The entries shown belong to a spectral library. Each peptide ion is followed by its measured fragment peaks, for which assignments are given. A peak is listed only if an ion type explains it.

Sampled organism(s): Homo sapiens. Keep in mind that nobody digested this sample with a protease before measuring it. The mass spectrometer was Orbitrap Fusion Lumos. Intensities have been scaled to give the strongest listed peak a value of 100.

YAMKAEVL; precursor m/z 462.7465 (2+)
[132.10] 16 [y1+]; [136.08] 100 [imm. Y]
[207.11] 22 [a2+]; [235.11] 11 [b2+]
[690.38] 19 [y6+]; [694.32] 23 [b6+]
[743.42] 13 [y7-H2O+]; [761.42] 13 [y7+]
[793.39] 16 [b7+]
Posterior probability: 0.95

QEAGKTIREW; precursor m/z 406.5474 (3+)
[159.09] 13 [imm. W]; [186.12] 20 [GK internal]
[240.10] 8 [b2-H2O+]; [241.08] 11 [b2-NH3+]
[368.16] 14 [b4-H2O+]; [400.88] 6 [precursor-NH3+++]
[490.24] 38 [y3+]; [496.25] 13 [b5-H2O+]
[603.32] 58 [y4+]; [686.36] 14 [y5-H2O+]
[704.37] 100 [y5+]; [832.47] 13 [y6+]
[867.47] 9 [b8-NH3+]; [871.48] 9 [y7-H2O+]
[889.48] 28 [y7+]; [942.51] 13 [y8-H2O+]
[960.53] 45 [y8+]; [995.51] 11 [b9-H2O+]
[1013.53] 23 [b9+]; [1071.56] 23 [y9-H2O+]
[1089.57] 6 [y9+]
Posterior probability: 0.99